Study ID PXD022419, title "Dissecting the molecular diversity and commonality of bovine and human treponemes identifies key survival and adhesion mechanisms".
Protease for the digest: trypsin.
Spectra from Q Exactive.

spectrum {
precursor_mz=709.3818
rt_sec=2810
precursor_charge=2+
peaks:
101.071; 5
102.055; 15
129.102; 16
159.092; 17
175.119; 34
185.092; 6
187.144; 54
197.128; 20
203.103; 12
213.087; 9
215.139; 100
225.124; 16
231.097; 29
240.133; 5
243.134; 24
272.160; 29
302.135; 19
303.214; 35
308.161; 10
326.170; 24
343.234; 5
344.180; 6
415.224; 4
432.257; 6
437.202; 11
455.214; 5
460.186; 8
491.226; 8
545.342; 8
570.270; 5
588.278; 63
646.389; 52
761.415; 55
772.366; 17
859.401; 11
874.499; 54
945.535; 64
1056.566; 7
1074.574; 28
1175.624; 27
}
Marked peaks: [(175.119, "y1 +R"), (303.214, "y2 +K"), (432.257, "y3 +E"), (545.342, "y4 +L"), (646.389, "y5 +T"), (761.415, "y6 +D"), (874.499, "y7 +L"), (945.535, "y8 +A"), (1074.574, "y9 +E"), (1175.624, "y10 +T"), (243.134, "b2 +EL"), (344.180, "b3 +T"), (772.366, "b7"), (1056.566, "y9-H2O"), (225.124, "b2-H2O"), (326.170, "b3-H2O"), (455.214, "b4-H2O"), (102.055, "a1"), (215.139, "a2"), (203.103, "TE-CO internal"), (213.087, "TE-H2O internal"), (231.097, "TE internal"), (302.135, "TEA internal")]
Call: ELTEALDTLEKR
P(correct): 0.99
Elemental formula: C60H104N16O23
Matched intensity: 70%
Bonds covered: 10 of 11
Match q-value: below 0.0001
Source protein: Phosphoenolpyruvate carboxykinase [GTP] (pckG, A0A0B7H049)
Protein positions: 593-604
Neutral mass: 1416.749 Da